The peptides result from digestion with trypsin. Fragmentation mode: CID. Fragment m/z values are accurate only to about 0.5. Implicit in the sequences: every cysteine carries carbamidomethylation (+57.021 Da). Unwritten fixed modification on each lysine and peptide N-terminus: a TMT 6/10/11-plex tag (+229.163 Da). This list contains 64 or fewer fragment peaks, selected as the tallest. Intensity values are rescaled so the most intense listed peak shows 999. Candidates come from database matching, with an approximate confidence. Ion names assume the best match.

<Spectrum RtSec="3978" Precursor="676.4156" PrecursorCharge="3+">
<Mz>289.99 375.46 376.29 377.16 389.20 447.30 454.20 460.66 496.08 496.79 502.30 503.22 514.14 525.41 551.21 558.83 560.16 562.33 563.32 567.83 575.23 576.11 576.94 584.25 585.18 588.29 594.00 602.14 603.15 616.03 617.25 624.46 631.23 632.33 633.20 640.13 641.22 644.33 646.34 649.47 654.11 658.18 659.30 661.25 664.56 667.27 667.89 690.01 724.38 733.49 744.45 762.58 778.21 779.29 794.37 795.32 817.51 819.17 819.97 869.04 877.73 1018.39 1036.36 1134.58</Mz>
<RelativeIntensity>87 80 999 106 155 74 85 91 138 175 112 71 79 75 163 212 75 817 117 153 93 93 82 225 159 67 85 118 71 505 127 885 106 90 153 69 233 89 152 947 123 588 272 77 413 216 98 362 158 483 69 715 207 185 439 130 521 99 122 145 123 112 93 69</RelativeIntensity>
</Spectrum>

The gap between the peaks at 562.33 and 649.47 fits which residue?
It works out to 87.14, which fits serine (S) (residue mass 87.03).

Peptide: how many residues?
It contains 15 residues.

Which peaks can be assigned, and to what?
y1 +K (376.29), y2 +W (562.33), y3 +S (649.47), y4 +L (762.58), y7^2 +SSI (525.41), b4 (584.25), b6 +PL (794.37), b12^2 (690.01), b13^2 +S (733.49), y4-H2O (744.45), b10-H2O (1134.58), b10-H2O^2 (567.83), b11-H2O^2 (624.46), b14-H2O^2 (817.51), y1 M+1 (377.16), y2 M+1 (563.32), b6 M+1 (795.32)

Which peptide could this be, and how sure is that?
AIGLPLPSSSILSWK
Est. probability: 0.99

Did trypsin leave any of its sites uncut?
Zero.

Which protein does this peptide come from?
Huntingtin-interacting protein 1-related protein (HIP1R, O75146), residues 71 to 85.

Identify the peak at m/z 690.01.
The ion at m/z 690.01 is b12^2, corresponding to the first 12 residues (AIGLPLPSSSIL), charge 2+.